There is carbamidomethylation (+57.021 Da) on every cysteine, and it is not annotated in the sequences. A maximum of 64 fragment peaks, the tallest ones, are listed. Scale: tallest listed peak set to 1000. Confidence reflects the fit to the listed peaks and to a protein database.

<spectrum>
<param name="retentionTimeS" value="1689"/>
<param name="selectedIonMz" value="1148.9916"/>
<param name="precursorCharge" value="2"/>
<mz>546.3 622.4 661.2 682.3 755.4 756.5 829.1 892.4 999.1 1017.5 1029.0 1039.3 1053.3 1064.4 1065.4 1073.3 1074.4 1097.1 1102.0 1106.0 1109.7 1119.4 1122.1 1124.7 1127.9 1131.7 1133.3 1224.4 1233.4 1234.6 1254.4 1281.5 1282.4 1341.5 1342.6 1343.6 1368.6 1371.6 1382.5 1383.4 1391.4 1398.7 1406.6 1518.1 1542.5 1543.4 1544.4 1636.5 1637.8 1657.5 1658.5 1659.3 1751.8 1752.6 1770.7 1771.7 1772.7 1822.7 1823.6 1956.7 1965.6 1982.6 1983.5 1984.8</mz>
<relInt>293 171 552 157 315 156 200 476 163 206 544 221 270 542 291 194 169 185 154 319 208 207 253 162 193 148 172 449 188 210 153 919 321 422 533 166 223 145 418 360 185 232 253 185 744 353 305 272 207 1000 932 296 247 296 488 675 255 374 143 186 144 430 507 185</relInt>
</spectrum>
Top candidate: IQVSVLDCTGCGN[Deamidated]CADACPAK (98%)
Modifications: deamidation on N13
Formula: C90H149N27O35S4
Monoisotopic mass: 2295.9592 Da
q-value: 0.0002
Order not shown by the fragments: I1-V3, S4-V5, G12-N13, C14-A15, P19-K21
Assigned peaks:
y5: 546.3
y6 +D: 661.2
y8 +CA: 892.4
y10 +GN[Deamidated]: 1064.4
y11 +C: 1224.4
y12 +G: 1281.5
y13 +T: 1382.5
y14 +C: 1542.5
y15 +D: 1657.5
y16 +L: 1770.7
y18 +SV: 1956.7
b7: 755.4
b10 +CTG: 1073.3
b11 +C: 1233.4
b15: 1636.5
b16 +D: 1751.8
b17 +A: 1822.7
b18 +C: 1982.6
y16-H2O: 1752.6
b6-H2O: 622.4
b18-NH3: 1965.6
b7 M+1: 756.5
y10 M+1: 1065.4
y12 M+1: 1282.4
y13 M+1: 1383.4
y14 M+1: 1543.4
y15 M+1: 1658.5
b17 M+1: 1823.6
b18 M+1: 1983.5

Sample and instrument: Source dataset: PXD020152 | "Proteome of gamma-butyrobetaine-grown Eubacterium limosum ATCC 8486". The sample was obtained from Eubacterium limosum. Conditions of this sample: strain: ATCC 8486; genome: CP019962.1; material: cells; treatment: gamma-butyrobetaine as growth substrate; dose: 50 mM; medium: defined anaerobic low salt medium. The peptides come from proteins digested with trypsin. Measurements were performed with Orbitrap Fusion as the instrument. Fragment masses are of low resolution, good to about 0.5 m/z.